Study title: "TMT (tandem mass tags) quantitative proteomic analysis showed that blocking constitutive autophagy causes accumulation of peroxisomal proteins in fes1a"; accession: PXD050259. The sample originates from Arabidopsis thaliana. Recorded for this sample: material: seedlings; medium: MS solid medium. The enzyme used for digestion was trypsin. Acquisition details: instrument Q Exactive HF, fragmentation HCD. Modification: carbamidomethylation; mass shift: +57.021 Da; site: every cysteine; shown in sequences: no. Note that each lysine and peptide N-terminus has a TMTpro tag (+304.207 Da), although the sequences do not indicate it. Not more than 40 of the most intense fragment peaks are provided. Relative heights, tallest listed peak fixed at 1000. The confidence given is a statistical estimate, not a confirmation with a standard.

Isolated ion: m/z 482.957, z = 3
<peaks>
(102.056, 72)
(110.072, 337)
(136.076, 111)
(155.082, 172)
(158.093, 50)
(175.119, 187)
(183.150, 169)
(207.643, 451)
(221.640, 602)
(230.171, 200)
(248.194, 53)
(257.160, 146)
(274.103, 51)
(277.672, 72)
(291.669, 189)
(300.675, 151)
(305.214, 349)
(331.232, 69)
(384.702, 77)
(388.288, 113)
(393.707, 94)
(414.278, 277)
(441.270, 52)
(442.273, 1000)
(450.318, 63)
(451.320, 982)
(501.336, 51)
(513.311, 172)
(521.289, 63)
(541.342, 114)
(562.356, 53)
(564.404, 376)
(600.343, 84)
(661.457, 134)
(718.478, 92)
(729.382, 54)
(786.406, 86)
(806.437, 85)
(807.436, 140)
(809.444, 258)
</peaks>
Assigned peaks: y(1) +K = 451.320, y(2) +L = 564.404, y(3) +P = 661.457, y(3)^2 = 331.232, y(4) +G = 718.478, b(1) +H = 442.273, b(1)^2 = 221.640, b(2) +A = 513.311, b(2)^2 = 257.160, b(3) +S = 600.343, b(3)^2 = 300.675, b(4) +E = 729.382, b(5) +G = 786.406, b(5)^2 = 393.707, b(3)-H2O^2 = 291.669, b(5)-H2O^2 = 384.702, a(1) = 414.278, GP internal = 155.082, SEG internal = 274.103, E immonium = 102.056, H immonium = 110.072, cleaved tag = 305.214
Plausible peptides:
1) HASEGPLK (prob. 0.99)
Mods: only the fixed ones
Chemical formula: C52[13C]14H109N13[15N]4O18
Calculated mass: 1445.8488 Da
Share of listed intensity explained: 71%
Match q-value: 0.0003